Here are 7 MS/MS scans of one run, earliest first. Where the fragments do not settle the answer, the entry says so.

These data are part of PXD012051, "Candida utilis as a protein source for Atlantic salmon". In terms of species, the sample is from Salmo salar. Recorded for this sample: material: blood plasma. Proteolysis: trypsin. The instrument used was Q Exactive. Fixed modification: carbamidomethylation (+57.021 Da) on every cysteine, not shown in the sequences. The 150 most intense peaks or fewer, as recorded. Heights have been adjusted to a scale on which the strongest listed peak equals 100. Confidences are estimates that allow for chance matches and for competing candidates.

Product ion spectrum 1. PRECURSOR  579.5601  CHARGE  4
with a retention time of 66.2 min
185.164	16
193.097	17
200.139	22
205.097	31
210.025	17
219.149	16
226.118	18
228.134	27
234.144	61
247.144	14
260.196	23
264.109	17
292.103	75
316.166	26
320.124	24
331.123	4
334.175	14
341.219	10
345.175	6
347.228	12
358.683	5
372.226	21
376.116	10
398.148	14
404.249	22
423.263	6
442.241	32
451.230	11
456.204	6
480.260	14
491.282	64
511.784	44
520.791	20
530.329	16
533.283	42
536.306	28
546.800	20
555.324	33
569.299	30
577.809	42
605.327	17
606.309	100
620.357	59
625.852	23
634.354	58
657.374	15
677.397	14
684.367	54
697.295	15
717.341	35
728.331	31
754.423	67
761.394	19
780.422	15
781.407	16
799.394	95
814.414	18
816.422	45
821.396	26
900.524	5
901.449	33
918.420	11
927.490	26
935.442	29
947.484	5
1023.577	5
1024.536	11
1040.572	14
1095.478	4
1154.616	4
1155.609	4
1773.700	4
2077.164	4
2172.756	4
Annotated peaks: y6 = 606.31 | b7 = 799.39 | y5 = 491.28 | y2 = 234.14 | b11^2 = 634.35 | b6 = 684.37 | b9-H2O^2 = 511.78 | b10^2 = 577.81 | y7-NH3 = 717.34 | b5 = 555.32 | b4 = 442.24 | b10-NH3^2 = 569.30 | y9 = 935.44 | int. IN = 228.13 | y8 = 821.40 | b8 = 927.49 | int. IN-CO = 200.14 | y4 = 404.25 | b9^2 = 520.79 | b9 = 1040.57 | b6-NH3^2 = 334.18 | y3 = 347.23 | y9-NH3 = 918.42 | int. INL = 341.22 | int. SGIS = 345.18 | y7-H2O^2 = 358.68 | b17-H2O^2 = 947.48 | int. SQN[+0.9840] = 331.12 | b10 = 1154.62
Shortlist: {"VRGELEDKINLLNSQN[+0.9840]SGISK": "probable, 95%"}
PTMs: deamidation on N16
Elemental formula: C97H167N29O36
Calculated mass: 2314.2129 Da
Precursor mass error: -0.7 ppm
Intensity explained: 50%

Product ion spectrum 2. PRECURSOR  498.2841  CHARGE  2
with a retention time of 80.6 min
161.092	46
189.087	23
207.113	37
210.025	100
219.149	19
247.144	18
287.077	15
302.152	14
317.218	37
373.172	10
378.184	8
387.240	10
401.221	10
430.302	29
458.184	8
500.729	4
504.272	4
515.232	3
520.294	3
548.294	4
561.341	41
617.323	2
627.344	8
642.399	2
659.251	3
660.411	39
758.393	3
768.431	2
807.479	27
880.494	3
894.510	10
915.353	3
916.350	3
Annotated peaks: a2 = 161.09 | y5 = 561.34 | y6 = 660.41 | y3 = 317.22 | y4 = 430.30 | y7 = 807.48 | b2 = 189.09 | int. FV-CO = 219.15 | int. FV = 247.14 | int. MIG = 302.15 | int. VMIG = 401.22 | y8 = 894.51 | int. FVM = 378.18
Shortlist: {"TSFVMIGIK": "confident, 99%"}
PTMs: none
Elemental formula: C46H78N10O12S
Calculated mass: 994.5521 Da
Precursor mass error: +1.5 ppm
Intensity explained: 59%

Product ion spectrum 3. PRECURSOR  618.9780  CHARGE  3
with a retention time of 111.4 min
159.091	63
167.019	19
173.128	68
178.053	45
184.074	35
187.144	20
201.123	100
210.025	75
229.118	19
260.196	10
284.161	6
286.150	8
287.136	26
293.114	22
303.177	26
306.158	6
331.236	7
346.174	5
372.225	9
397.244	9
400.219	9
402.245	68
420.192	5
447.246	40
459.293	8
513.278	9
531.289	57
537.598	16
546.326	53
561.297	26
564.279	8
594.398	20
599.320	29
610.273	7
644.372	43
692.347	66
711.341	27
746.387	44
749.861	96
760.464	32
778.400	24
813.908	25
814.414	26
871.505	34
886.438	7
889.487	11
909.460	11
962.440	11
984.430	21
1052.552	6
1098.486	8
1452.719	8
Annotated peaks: a2 = 201.12 | y13^2 = 749.86 | y4 = 402.25 | y12^2 = 692.35 | y5 = 531.29 | y6 = 644.37 | y8 = 871.51 | y3 = 303.18 | y10^2 = 561.30 | y14^2+i = 814.41 | y14^2 = 813.91 | b8 = 984.43 | b2 = 229.12 | y5-H2O = 513.28 | y3-NH3 = 286.15
Shortlist: {"DLKDFDLDINLEVAGR with a sodium ion in place of a proton (+21.982 Da) (unlocalised)": "probable, 90%"}

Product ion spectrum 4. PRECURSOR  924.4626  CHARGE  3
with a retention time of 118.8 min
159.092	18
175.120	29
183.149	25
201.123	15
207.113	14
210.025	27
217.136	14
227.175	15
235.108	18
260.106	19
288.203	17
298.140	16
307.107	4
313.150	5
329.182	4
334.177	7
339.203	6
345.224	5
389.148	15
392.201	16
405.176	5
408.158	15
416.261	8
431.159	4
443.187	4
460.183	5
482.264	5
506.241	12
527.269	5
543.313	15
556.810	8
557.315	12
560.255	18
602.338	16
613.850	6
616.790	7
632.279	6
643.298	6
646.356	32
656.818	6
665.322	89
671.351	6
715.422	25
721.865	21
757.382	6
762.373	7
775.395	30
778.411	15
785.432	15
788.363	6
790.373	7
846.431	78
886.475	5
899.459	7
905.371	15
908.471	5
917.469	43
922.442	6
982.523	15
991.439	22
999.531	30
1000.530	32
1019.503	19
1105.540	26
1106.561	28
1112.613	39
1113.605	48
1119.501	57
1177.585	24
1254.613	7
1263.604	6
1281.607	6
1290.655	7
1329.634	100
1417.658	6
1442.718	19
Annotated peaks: b12 = 1329.63 | b12^2 = 665.32 | b9 = 1000.53 | y1 = 175.12 | b13^2 = 721.87 | b13 = 1442.72 | y2 = 288.20 | b9-H2O = 982.52 | b7 = 785.43 | b14^2 = 778.41 | y4 = 416.26 | b12-NH3^2 = 656.82 | y3 = 345.22
Shortlist: {"ELAMRIAQSEAELIPEESQNDAGLR picked at isotope +1": "probable, 90%"}
PTMs: none
Elemental formula: C115H192N34O43S
Calculated mass: 2769.3603 Da
Intensity explained: 27%

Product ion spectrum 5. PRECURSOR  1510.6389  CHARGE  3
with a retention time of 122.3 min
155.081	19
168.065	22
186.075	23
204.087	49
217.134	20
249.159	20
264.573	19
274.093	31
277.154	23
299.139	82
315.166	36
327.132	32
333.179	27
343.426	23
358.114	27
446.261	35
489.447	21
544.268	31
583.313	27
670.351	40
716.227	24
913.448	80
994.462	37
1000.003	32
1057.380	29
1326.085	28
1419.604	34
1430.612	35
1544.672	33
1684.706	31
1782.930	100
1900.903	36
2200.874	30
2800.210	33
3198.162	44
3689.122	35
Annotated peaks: a2 = 299.14 | y8 = 913.45 | y6 = 670.35 | y3-H2O = 315.17 | y4 = 446.26 | y12 = 1430.61 | b2 = 327.13 | y5 = 583.31 | y3 = 333.18
Shortlist: {"YYSCGPFGCWAVNNNDDIYLMSLNQDCQNN[+0.9840]GWSHIEGK picked at isotope +2": "possible, 50%"}

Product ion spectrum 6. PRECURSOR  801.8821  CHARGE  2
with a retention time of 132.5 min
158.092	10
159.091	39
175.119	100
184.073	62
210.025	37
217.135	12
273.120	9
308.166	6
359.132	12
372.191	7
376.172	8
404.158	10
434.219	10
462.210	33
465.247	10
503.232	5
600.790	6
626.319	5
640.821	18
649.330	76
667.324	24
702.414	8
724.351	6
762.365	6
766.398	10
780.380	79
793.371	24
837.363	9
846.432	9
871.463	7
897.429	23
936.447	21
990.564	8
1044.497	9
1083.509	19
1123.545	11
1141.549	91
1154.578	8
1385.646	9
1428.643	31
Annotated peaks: y1 = 175.12 | y9 = 1141.55 | y10^2 = 649.33 | b3 = 462.21 | b11 = 1428.64 | parent-NH3^2 = 793.37 | y5 = 667.32 | y7 = 897.43 | b7 = 936.45 | b8 = 1083.51 | y10-NH3^2 = 640.82 | y9-H2O = 1123.55 | y3-NH3 = 404.16 | y1-NH3 = 158.09 | a3 = 434.22 | y6 = 766.40 | y2-NH3 = 273.12 | y8 = 1044.50 | b6 = 837.36 | y4-NH3 = 503.23
Shortlist: {"[+43.0058]-FDRPFMVFVMDR": "probable, 85%"}
PTMs: carbamylation on the N-terminus
Elemental formula: C73H107N19O18S2
Calculated mass: 1601.7483 Da
Precursor mass error: +0.8 ppm
Intensity explained: 61%

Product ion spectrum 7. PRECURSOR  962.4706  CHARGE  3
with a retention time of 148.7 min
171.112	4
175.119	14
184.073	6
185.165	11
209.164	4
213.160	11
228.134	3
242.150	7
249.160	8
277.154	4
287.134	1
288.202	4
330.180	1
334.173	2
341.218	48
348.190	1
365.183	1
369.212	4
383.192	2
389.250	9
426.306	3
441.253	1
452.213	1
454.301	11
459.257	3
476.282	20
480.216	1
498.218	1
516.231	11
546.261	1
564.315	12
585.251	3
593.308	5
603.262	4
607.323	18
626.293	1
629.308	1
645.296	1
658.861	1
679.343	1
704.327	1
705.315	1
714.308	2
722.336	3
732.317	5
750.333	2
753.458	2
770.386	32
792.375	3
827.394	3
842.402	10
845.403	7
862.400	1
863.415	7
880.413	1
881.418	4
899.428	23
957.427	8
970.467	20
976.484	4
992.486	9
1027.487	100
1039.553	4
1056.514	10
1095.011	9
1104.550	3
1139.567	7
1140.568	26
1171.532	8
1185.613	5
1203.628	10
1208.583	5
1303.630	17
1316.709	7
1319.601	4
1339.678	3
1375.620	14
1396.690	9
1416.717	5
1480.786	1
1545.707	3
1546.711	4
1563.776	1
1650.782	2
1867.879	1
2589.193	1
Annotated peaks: int. LGIG = 341.22 | b9+i = 1140.57 | y11 = 1375.62 | y1 = 175.12 | y4 = 564.32 | y8 = 1056.51 | y6 = 842.40 | b12 = 1396.69 | b19-NH3^2 = 1095.01 | b8 = 992.49 | y9 = 1171.53 | y7 = 957.43 | b9 = 1139.57 | b10-H2O = 1208.58 | b3-H2O = 369.21 | y13+i = 1546.71 | y13 = 1545.71 | b6 = 792.38 | b11 = 1339.68 | int. GIG = 228.13 | y5 = 679.34 | int. FSL-H2O = 330.18 | int. FSL = 348.19 | y2-NH3 = 287.13 | b5 = 645.30
Shortlist: {"VMREEFSLFSLGIGFDVDYDFLER picked at isotope +1": "confident, 99%"}
PTMs: none
Elemental formula: C133H194N30O40S
Calculated mass: 2883.3789 Da
Intensity explained: 33%